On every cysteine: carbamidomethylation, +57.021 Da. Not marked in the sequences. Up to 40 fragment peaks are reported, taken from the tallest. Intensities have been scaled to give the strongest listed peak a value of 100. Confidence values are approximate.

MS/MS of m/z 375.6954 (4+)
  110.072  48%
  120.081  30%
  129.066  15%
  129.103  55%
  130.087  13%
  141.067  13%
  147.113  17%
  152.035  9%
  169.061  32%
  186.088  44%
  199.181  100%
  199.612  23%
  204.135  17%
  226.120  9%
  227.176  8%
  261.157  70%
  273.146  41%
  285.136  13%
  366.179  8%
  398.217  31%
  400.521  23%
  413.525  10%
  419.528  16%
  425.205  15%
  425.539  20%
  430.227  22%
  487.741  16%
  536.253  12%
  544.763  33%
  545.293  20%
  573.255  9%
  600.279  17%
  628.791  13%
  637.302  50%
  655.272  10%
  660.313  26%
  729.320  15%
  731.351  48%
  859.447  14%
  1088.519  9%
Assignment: LIGQNDKADFHGGK (confident, 99%)
Modifications: none
Precursor error: -0.2 ppm
Backbone bonds with an ion: 11 of 13
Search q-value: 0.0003
Protein match: Alpha-2-antiplasmin (Serpinf2, Q61247)
Taxon: Mus musculus
Observed mass: 1498.752 Da
Labelled peaks: 110.072 imm(H); 120.081 imm(F); 129.103 y1-18; 130.087 y1-17; 147.113 y1; 186.088 int GQ; 199.181 a2; 199.612 y4(2+); 204.135 y2; 227.176 b2; 261.157 y3; 273.146 y5(2+); 285.136 int FH; 366.179 y7(2+); 398.217 y4; 425.205 y12(3+); 425.539 y12(3+) 13C; 430.227 y8(2+); 487.741 y9(2+); 536.253 y10-17(2+); 544.763 y10(2+); 600.279 y11-17(2+); 628.791 y12-17(2+); 637.302 y12(2+); 660.313 y6; 731.351 y7; 859.447 y8; 1088.519 y10

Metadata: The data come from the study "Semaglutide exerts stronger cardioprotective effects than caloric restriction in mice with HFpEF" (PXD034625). Taxon: Mus musculus. Enzyme used for proteolysis: trypsin. The experiment used HCD for fragmentation.